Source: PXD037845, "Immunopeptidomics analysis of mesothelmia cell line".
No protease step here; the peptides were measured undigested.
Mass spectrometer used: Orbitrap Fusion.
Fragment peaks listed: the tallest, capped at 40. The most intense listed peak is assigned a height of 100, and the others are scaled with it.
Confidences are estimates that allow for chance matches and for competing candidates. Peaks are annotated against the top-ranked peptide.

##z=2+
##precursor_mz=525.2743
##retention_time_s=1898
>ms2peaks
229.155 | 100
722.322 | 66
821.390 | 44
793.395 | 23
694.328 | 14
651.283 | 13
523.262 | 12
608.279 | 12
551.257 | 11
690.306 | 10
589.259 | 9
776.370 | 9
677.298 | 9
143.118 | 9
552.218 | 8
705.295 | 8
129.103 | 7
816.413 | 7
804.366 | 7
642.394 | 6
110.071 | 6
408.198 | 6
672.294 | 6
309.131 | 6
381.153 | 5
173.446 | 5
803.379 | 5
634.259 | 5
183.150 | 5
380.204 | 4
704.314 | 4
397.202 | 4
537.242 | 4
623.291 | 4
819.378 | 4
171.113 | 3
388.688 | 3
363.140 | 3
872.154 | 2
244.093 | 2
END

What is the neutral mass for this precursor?
The m/z less the proton mass (1.00728), all multiplied by 2, is 1048.534 Da.

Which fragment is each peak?
y2 at 229.155, b2 at 171.113, b5 at 551.257, b6 at 608.279, b7 at 722.322, b8 at 821.390, b7-H2O at 704.314, b7-NH3 at 705.295, b8-H2O at 803.379, b8-NH3 at 804.366, a2 at 143.118, a5 at 523.262, a7 at 694.328, a8 at 793.395, internal-NE at 244.093, internal-HGN at 309.131, internal-NEH-H2O at 363.140, internal-NEH at 381.153, internal-HGNV at 408.198, imm H at 110.071

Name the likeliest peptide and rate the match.
AVNEHGNVPL [very strong]

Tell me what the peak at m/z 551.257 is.
The peak at m/z 551.257 comes from b5, that is, the first 5 residues (AVNEH), charge 1+.

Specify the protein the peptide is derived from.
Scaffold protein ILK (ILK, Q13418), residues 95 to 104.

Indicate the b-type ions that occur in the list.
b2, b5, b6, b7 and b8.